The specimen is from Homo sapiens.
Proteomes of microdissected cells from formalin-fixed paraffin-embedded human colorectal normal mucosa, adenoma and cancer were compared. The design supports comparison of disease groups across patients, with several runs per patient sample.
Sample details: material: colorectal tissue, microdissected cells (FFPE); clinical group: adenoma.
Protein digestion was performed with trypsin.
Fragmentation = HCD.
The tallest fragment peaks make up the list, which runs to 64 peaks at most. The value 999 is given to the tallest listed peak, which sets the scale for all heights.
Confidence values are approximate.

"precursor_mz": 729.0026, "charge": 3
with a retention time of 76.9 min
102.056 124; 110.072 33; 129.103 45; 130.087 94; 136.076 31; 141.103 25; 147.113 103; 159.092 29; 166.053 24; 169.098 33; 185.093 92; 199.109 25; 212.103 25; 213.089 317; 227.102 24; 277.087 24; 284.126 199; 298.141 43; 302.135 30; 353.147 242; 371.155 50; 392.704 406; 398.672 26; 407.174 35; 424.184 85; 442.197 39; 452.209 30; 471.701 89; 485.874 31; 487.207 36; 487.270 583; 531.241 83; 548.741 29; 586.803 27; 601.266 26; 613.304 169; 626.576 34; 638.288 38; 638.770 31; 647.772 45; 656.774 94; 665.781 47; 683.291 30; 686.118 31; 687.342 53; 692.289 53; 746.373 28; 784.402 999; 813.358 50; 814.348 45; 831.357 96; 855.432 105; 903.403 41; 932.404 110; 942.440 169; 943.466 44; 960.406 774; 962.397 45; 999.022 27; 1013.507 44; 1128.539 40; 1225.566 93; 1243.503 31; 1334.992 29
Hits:
1) ESRENGGTEPDASAPAEPGWK: near certain
Formula: C91H137N27O36; Calculated mass: 2183.9720 Da; Explained intensity: 79%; Bonds covered: 10 of 20; Species: Homo sapiens; Residues the ladder does not order: E1-T8, A16-E17, P18-W20
Assigned peaks: 147.11 y1 | 487.27 y4 | 687.34 y6 | 784.40 y7 | 392.70 y7 2+ | 855.43 y8 | 1013.51 y10 | 1128.54 y11 | 1225.57 y12 | 613.30 y12 2+ | 831.36 b8 | 960.41 b9 | 1243.50 b12 | 665.78 b13 2+ | 129.10 y1-H2O | 130.09 y1-NH3 | 813.36 b8-H2O | 814.35 b8-NH3 | 407.17 b8-H2O 2+ | 471.70 b9-H2O 2+ | 656.77 b13-H2O 2+ | 692.29 b14-H2O 2+ | 102.06 a1 | 932.40 a9 | 141.10 internal AP-CO | 169.10 internal AP | 185.09 internal PD-CO | 199.11 internal EP-CO | 213.09 internal PD | 227.10 internal EP | 284.13 internal PDA | 298.14 internal PAE | 371.16 internal PDAS | 442.20 internal PDASA | 159.09 imm(W)